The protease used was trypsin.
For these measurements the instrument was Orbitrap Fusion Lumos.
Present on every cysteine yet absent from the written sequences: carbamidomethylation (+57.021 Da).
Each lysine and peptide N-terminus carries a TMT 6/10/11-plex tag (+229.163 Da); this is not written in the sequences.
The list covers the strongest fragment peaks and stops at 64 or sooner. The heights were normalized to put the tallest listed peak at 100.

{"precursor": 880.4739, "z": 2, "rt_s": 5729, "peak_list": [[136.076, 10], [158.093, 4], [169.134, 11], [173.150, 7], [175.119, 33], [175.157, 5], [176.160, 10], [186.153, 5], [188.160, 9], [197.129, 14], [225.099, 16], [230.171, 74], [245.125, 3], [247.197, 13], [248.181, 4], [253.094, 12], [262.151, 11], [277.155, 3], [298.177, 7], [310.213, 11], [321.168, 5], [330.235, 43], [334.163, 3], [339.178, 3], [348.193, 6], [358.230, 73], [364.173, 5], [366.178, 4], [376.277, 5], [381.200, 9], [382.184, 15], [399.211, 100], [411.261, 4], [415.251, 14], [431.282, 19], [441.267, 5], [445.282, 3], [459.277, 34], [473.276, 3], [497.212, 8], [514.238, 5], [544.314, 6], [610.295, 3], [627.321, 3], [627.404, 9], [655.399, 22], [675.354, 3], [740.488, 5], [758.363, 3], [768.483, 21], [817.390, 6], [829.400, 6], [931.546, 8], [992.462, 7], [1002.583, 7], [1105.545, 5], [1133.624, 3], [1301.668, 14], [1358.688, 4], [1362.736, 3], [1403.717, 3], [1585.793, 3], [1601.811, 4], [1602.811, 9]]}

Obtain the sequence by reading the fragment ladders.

Given a precursor m/z of 880.4739 and a charge of 2+, the neutral mass equals 1758.933 Da.

The y ladder begins at 19.018 (water plus a proton) and is read from the C-terminus:
y1 175.119: +156.101 = R
y2 262.151: +87.032 = S
y3 399.211: +137.060 = H
y4 514.238: +115.027 = D
y5 627.321: +113.083 = L/I
y6 758.363: +131.042 = M
y7 829.400: +71.037 = A
y8 992.462: +163.062 = Y
y9 1105.545: +113.083 = L/I
y11 1301.668: +196.123 = a gap, perhaps P + V
Mass difference, last y ion to MH+: 458.27 = a gap, perhaps Q + T, after taking off the terminal +229.16

b ions, from the N-terminus, starting at a proton (1.007):
b1 358.230: +357.223 = Q with the terminal +229.16
b2 459.277: +101.047 = T
b4 655.399: +196.122 = a gap, perhaps P + V
b5 768.483: +113.084 = L/I
b6 931.546: +163.063 = Y
b7 1002.583: +71.037 = A
b8 1133.624: +131.041 = M

What the steps support is QT(196.122 Da)LYAMLDHSR; they leave the rest open. Read L as L or I.

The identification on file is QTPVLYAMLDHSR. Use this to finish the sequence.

196.122: PV, 196.121 by calculation
Total: 1758.929 Da calculated, 1758.933 Da from the precursor.

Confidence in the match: secure
Assignments: 399.211 = y3 | 230.171 = cleaved tag | 358.230 = b1 | 330.235 = a1 | 459.277 = b2 | 175.119 = y1 | 655.399 = b4 | 768.483 = b5 | 431.282 = a2 | 225.099 = internal HS | 382.184 = y3-17 | 197.129 = internal PV | 1301.668 = y11 | 253.094 = internal DH | 169.134 = internal PV-28 | 310.213 = internal PVL | 262.151 = y2 | 136.076 = Y immonium | 381.200 = y3-18 | 627.404 = a4 | 497.212 = y4-17 | 931.546 = b6 | 1002.583 = b7 | 992.462 = y8 | 298.177 = internal TPV | 544.314 = internal PVLYA | 348.193 = internal LYA | 829.400 = y7 | 740.488 = a5 | 1105.545 = y9 | 514.238 = y4 | 441.267 = b2-18 | 158.093 = y1-17 | 411.261 = internal TPVL | 366.178 = internal LDH | 675.354 = internal PVLYAM | 1133.624 = b8 | 627.321 = y5 | 473.276 = internal PVLY | 758.363 = y6 | 277.155 = internal LY | 610.295 = y5-17 | 245.125 = y2-17